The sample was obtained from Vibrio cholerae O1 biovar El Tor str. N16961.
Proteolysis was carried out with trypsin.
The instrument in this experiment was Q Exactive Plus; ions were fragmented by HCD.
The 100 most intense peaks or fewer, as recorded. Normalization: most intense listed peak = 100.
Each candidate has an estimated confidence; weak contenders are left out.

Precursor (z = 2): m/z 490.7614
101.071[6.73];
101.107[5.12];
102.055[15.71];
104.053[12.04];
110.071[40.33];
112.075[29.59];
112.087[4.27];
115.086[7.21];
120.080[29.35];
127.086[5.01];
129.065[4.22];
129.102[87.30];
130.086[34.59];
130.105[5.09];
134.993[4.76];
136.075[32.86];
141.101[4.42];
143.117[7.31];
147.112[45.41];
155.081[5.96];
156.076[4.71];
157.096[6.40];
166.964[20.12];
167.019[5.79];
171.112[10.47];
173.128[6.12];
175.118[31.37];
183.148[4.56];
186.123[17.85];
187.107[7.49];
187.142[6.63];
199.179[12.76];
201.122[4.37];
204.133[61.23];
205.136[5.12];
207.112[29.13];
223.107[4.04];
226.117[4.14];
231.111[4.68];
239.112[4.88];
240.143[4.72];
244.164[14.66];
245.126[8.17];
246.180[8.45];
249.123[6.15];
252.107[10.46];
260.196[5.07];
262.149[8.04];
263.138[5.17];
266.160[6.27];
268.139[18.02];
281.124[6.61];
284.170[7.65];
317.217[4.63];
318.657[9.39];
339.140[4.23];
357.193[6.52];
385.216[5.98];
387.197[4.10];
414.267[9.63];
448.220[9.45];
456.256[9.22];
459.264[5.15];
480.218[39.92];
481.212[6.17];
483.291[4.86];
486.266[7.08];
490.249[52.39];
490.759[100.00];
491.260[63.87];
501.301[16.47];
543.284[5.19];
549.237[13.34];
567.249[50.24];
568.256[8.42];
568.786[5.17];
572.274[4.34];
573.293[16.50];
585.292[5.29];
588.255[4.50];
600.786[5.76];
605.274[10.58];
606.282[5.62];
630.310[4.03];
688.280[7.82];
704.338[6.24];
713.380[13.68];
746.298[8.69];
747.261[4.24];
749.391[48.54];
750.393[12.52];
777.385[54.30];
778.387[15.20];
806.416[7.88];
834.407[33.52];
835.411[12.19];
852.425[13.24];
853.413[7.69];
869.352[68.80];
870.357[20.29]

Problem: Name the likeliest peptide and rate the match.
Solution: (-17.03)-QRPDSPLGK (confidence 99%)

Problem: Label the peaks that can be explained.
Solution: 490.759: prec 2+, 129.102: y1-H2O, 491.260: prec 2+ isotope, 204.133: y2, 777.385: b7, 567.249: b5, 749.391: a7, 147.112: y1, 480.218: b4, 130.086: y1-NH3, 834.407: b8, 268.139: b2, 186.123: y2-H2O, 501.301: y5, 778.387: b7 isotope, 713.380: y7, 549.237: b5-H2O, 750.393: a7 isotope, 835.411: b8 isotope, 414.267: y4, 568.256: b5 isotope, 806.416: a8, 187.107: y2-NH3, 101.071: Imm-Q, 357.193: y7 2+, 205.136: y2 isotope, 101.107: Imm-K, 130.105: y1-H2O isotope, 483.291: y5-H2O, 240.143: a2, 317.217: y3, 112.087: Imm-R-NH3

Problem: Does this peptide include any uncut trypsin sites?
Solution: None were missed.

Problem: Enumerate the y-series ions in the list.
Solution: y1, y2, y3, y4, y5 and y7.